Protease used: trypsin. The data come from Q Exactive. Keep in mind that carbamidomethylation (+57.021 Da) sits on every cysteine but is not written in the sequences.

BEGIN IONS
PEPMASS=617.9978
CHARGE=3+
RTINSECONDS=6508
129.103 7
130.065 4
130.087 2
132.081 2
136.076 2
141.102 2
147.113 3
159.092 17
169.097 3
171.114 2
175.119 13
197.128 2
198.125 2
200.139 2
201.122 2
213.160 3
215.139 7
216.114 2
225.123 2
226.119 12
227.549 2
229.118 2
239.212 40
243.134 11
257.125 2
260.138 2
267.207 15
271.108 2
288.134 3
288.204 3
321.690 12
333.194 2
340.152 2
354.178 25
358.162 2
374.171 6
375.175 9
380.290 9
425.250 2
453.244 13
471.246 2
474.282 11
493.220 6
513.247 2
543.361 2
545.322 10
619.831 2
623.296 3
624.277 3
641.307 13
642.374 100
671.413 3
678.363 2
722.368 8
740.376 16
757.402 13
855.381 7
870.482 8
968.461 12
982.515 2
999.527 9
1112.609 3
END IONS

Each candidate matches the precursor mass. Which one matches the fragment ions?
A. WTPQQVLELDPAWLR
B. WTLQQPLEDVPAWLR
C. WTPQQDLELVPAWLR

A - WTPQQVLELDPAWLR. The counts of b and y ions that match are 14 for A, 7 for B and 9 for C.

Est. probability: 99%
Marked peaks:
  642.374 y5
  354.178 internal PQQ
  159.092 immonium W
  740.376 b6
  175.119 y1
  641.307 b5
  757.402 y6
  453.244 internal PQQV
  321.690 y5^2
  226.119 internal PQ
  243.134 internal LE
  474.282 y3
  545.322 y4
  999.527 y8
  722.368 b6-H2O
  870.482 y7
  215.139 internal LE-CO
  169.097 internal PA
  213.160 internal VL
  623.296 b5-H2O
  288.134 b2
  288.204 y2
  1112.609 y9
  624.277 b5-NH3
  198.125 internal PQ-CO
  471.246 internal LELD
  201.122 internal LD-CO
  513.247 b4
  340.152 internal ELD-H2O
  141.102 internal PA-CO
  229.118 internal LD
  358.162 internal ELD
  260.138 a2
  225.123 internal LE-H2O
  257.125 internal QQ